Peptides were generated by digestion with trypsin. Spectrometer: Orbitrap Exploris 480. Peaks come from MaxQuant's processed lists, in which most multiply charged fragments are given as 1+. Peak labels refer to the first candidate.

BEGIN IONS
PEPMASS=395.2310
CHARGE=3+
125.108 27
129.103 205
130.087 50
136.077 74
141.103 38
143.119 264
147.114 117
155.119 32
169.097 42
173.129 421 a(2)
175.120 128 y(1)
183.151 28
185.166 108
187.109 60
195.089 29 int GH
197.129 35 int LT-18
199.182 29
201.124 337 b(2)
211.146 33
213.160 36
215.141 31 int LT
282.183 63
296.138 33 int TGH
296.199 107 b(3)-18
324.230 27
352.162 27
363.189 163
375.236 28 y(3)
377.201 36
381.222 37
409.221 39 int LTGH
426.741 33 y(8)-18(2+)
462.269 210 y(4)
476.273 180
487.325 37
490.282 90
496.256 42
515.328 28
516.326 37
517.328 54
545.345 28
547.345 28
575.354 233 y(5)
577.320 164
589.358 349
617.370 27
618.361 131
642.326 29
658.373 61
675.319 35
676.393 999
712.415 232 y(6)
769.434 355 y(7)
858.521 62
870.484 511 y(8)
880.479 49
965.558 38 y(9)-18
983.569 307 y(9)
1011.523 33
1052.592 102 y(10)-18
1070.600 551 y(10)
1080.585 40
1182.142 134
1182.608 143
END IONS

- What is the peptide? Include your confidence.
  1. LSLTGHISTVR, probability 0.99

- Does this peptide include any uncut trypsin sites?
  The peptide contains none.

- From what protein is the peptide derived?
  Pleiotropic regulator 1 (PLRG1, O43660), residues 240 to 250.

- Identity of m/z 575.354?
  Peak m/z 575.354 -> y(5): the last 5 residues (ISTVR), charge 1+.